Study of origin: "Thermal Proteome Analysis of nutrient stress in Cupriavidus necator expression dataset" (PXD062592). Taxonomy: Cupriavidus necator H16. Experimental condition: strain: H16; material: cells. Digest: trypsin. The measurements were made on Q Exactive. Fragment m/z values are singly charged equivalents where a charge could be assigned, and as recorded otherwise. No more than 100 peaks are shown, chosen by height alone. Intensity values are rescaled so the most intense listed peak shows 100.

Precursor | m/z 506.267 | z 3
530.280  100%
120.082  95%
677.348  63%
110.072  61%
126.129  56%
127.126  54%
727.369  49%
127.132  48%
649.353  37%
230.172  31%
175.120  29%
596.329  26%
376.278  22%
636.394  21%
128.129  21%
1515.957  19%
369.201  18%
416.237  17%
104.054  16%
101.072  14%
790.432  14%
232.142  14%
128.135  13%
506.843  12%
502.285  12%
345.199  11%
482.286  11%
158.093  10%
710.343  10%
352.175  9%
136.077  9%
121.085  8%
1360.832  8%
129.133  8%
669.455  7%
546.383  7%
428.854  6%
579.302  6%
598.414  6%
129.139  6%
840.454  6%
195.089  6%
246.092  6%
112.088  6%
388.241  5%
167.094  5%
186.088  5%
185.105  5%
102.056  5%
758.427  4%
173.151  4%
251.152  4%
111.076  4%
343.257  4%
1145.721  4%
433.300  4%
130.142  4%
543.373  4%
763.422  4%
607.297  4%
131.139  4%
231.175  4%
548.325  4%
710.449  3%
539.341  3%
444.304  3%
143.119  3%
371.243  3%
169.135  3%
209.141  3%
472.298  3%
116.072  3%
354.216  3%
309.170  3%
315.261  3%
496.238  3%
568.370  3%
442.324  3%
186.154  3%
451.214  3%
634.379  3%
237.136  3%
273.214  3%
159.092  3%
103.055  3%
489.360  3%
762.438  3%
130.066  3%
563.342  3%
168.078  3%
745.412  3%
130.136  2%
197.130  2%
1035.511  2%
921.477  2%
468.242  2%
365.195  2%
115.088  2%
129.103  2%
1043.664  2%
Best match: [TMT6plex]-DANFIMNLHGR - secure, 99%
Modifications: a TMT 6/10/11-plex tag on the N-terminus
Formula: C63[13C]4H106N19[15N]O18S
Cleavages seen: 10 of 10
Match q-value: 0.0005
Protein match: FAD-binding oxidoreductase (H16_A0996, Q0KCY2)
Observed mass: 1515.779 Da
Residues the ladder does not order: none
Marked peaks:
175.120	y_1
232.142	y_2
369.201	y_3
185.105	y_3++
482.286	y_4
596.329	y_5
727.369	y_6
840.454	y_7
345.199	b_1
416.237	b_2
530.280	b_3
677.348	b_4
790.432	b_5
921.477	b_6
1035.511	b_7
158.093	y_1-NH3
352.175	y_3-NH3
579.302	y_5-NH3
710.343	y_6-NH3
388.241	a_2
502.285	a_3
649.353	a_4
762.438	a_5
167.094	int(HG-CO)
186.088	int(AN)
195.089	int(HG)
246.092	int(MN)
251.152	int(LH)
365.195	int(NLH)
496.238	int(MNLH)
104.054	imm M
110.072	imm H
112.088	imm R-NH3
120.082	imm F
230.172	whole tag
126.129	reporter
127.126	reporter
127.132	reporter
128.129	reporter
128.135	reporter
129.133	reporter
129.139	reporter
130.136	reporter
130.142	reporter
131.139	reporter
111.076	imm H isotope
121.085	imm F isotope
231.175	whole tag isotope